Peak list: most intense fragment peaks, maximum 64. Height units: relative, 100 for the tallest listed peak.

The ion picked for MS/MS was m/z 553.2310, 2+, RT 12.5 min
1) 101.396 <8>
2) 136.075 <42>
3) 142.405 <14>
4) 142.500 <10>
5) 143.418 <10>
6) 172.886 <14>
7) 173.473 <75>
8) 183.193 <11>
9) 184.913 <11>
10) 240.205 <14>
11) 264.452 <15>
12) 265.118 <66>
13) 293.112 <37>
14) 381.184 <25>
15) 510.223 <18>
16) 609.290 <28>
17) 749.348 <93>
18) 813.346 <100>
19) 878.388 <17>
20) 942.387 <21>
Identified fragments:
mz,ion
136.075,immonium Y
265.118,a2
293.112,b2
381.184,y3
510.223,y4
609.290,y5
749.348,y7-CH4SO
813.346,y7
878.388,y8-CH4SO
942.387,y8
Sequence: YEGM(+15.99)VESM(+15.99)K
Assignment confidence: 99%
Also possible: none
Mods: oxidation on M4 and oxidation on M8 | Elemental formula: C45H72N10O18S2 | Calculated mass: 1104.4467 Da | Mass error: +0.6 ppm | Backbone bonds with an ion: 5 of 8 | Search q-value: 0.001 | From protein: 14-3-3 family protein Rad24 (rad24, B6K202) | Location: 22-30 | Species: Schizosaccharomyces japonicus

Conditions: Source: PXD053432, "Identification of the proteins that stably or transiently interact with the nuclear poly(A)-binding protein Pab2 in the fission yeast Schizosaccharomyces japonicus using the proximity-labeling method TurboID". Taxon: Schizosaccharomyces japonicus. Recorded for this sample: material: vegetative cells; genotype: parental strain (untagged); treatment: no bait (parental control); extract: streptavidin enrichment of biotinylated proteins. Enzyme used for proteolysis: trypsin. Peptides were fragmented with HCD and the spectra were recorded on Orbitrap Fusion.